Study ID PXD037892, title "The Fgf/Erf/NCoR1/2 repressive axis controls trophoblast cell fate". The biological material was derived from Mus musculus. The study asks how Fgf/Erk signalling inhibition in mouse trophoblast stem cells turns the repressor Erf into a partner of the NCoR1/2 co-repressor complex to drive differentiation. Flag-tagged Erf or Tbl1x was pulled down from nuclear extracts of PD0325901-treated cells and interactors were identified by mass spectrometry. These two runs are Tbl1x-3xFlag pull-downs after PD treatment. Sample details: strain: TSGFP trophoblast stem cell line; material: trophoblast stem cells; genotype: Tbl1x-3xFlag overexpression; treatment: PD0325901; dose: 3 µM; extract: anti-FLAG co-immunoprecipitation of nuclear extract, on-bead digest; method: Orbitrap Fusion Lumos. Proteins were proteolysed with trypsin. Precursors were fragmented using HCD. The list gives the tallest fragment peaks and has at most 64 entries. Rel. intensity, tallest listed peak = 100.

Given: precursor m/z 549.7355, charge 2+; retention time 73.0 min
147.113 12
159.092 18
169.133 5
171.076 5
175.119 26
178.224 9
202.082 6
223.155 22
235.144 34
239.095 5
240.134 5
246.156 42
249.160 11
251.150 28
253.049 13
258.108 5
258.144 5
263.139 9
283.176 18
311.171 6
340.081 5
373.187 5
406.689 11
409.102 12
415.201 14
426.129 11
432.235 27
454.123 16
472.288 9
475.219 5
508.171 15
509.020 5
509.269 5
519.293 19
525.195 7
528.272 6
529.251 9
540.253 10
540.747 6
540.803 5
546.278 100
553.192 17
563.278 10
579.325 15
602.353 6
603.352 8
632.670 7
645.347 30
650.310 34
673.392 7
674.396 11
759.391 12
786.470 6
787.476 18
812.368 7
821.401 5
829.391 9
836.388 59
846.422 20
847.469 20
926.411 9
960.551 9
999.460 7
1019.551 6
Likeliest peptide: TC(triox)SNVNWAR, 0.85
Modifications: trioxidation on C2; Formula: C43H67N15O17S; Theoretical neutral mass: 1097.4560 Da; Mass error: +0.4 ppm; Bonds covered: 7 of 8; Protein match: Zinc finger Ran-binding domain-containing protein 2 (Zranb2, Q9R020); Location: 73-81; Taxon: Mus musculus; Measured neutral mass: 1097.456 Da; Residues the ladder does not order: T1-C2
Fragment matches: y1 (175.119), y2 (246.156), y3 (432.235), y4 (546.278), y5 (645.347), y6 (759.391), y7 (846.422), b2 (253.049), b3 (340.081), b4 (454.123), b5 (553.192), y4-NH3 (529.251), y7-NH3 (829.391), a4 (426.129), a5 (525.195), imm W (159.092)